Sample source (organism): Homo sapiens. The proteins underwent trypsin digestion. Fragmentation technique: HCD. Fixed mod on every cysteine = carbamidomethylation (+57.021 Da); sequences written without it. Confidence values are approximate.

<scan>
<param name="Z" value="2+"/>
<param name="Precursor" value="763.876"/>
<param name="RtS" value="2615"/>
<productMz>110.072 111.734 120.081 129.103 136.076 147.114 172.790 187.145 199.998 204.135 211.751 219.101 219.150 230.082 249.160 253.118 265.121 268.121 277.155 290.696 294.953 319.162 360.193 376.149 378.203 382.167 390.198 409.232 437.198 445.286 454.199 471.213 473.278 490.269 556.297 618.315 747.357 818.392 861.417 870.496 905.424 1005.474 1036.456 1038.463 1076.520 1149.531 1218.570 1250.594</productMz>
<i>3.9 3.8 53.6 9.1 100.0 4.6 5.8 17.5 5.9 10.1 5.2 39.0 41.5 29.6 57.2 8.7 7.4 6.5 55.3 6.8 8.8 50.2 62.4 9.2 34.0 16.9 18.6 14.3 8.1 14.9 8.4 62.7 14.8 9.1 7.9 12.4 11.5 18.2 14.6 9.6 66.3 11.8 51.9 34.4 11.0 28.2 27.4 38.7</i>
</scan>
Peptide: IYTIMSAEEVAN(+0.98)GK - almost certain
PTMs: deamidation on N12 | Elemental formula: C66H107N15O24S | Calculated mass: 1525.7334 Da | Explained intensity: 54% | Bond coverage: 11 of 13 | Precursor neutral mass: 1525.737 Da | Order not fixed by the main ion series: I1-Y2, E9-V10
Peak identities: [(129.10, "y1-H2O+"), (136.08, "imm. Y"), (147.11, "y1+"), (204.14, "y2+"), (249.16, "a2+"), (265.12, "internal YT"), (277.16, "b2+"), (319.16, "y3+"), (360.19, "b3-H2O+"), (378.20, "b3+"), (390.20, "y4+"), (473.28, "b4-H2O+"), (618.32, "y6+"), (747.36, "y7+"), (818.39, "y8+"), (905.42, "y9+"), (1036.46, "y10+"), (1250.59, "y12+")]